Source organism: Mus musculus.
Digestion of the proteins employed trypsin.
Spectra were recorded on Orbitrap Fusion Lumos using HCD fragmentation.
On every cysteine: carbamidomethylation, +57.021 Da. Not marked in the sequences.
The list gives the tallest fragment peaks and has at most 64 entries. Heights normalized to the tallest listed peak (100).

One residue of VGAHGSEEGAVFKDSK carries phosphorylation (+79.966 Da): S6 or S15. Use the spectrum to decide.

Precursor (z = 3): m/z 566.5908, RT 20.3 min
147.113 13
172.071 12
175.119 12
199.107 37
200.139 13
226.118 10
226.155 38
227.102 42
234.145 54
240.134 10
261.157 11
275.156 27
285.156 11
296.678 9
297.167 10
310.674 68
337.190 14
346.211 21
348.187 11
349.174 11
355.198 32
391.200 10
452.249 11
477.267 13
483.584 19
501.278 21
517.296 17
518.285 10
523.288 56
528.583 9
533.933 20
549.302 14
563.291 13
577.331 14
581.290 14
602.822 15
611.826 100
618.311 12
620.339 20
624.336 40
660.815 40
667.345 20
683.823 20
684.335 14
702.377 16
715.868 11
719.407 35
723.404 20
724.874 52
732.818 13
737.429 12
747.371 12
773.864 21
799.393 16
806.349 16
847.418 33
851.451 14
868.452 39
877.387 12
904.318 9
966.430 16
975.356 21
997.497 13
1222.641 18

What is seen for y2 at 234.145, y5 at 624.336 and b10 at 975.356 fits S6 and does not fit S15. S6 carries the modification: VGAHGS(ph)EEGAVFKDSK.

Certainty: almost certain, 99%
Fragment annotation:
y1 147.11
a3 200.14
y2 234.15
y3 349.17
internal FKD 391.20
y4 477.27
precursor-H3PO4+++ 533.93
y5 624.34
b14-H3PO4++ 683.82
y6 723.40
b14++ 732.82
b9-H3PO4 806.35
b10-H3PO4 877.39
b9 904.32
b10 975.36